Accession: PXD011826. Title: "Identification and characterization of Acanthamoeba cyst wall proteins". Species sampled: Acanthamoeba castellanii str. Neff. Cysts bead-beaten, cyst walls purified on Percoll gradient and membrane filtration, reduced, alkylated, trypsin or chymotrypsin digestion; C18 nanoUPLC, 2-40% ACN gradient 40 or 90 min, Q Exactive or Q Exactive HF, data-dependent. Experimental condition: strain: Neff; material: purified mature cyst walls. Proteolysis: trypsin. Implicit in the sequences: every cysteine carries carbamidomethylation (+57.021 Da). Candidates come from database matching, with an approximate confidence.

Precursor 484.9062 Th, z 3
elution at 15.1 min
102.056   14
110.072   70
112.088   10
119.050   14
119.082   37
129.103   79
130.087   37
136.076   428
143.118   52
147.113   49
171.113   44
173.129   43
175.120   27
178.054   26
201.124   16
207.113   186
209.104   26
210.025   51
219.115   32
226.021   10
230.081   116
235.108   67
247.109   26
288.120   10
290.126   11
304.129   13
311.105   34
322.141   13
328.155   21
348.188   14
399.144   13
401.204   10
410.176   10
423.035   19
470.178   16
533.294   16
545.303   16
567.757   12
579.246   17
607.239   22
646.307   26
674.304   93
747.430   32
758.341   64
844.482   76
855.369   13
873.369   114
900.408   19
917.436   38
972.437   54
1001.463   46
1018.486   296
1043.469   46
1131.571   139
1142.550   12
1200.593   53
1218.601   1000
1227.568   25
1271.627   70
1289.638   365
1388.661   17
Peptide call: YASITSRPGQCGR
Confidence in the match: confident, 99%
Lower-ranked matches: n/a
Mods: only the fixed ones; Precursor error: +1.9 ppm; Share of listed intensity explained: 68%; Backbone bonds with an ion: 7 of 12; Source protein: 40S ribosomal protein S8 (ACA1_288920, L8HJ08); Residues: 211-223; Taxon: Acanthamoeba castellanii; Neutral mass: 1451.697 Da; Specificity: one end was not made by the enzyme; Order taken from the database: S6-R7, P8-G12
Matched peaks:
102.056   14 = ?
110.072   70 = ?
112.088   10 = immonium R-17
119.050   14 = ?
119.082   37 = ?
129.103   79 = ?
130.087   37 = ?
136.076   428 = immonium Y
143.118   52 = ?
147.113   49 = ?
171.113   44 = ?
173.129   43 = internal-SI-28
175.120   27 = y1
178.054   26 = ?
201.124   16 = internal-SI
207.113   186 = a2
209.104   26 = ?
210.025   51 = ?
219.115   32 = ?
226.021   10 = ?
230.081   116 = ?
235.108   67 = b2
247.109   26 = ?
288.120   10 = ?
290.126   11 = ?
304.129   13 = b3-18
311.105   34 = ?
322.141   13 = b3
328.155   21 = ?
348.188   14 = ?
399.144   13 = ?
401.204   10 = ?
410.176   10 = ?
423.035   19 = ?
470.178   16 = ?
533.294   16 = ?
545.303   16 = ?
567.757   12 = ?
579.246   17 = ?
607.239   22 = ?
646.307   26 = ?
674.304   93 = y6
747.430   32 = ?
758.341   64 = ?
844.482   76 = ?
855.369   13 = ?
873.369   114 = ?
900.408   19 = y8-17
917.436   38 = y8
972.437   54 = ?
1001.463   46 = y9-17
1018.486   296 = y9
1043.469   46 = ?
1131.571   139 = y10
1142.550   12 = ?
1200.593   53 = y11-18
1218.601   1000 = y11
1227.568   25 = ?
1271.627   70 = y12-18
1289.638   365 = y12
1388.661   17 = ?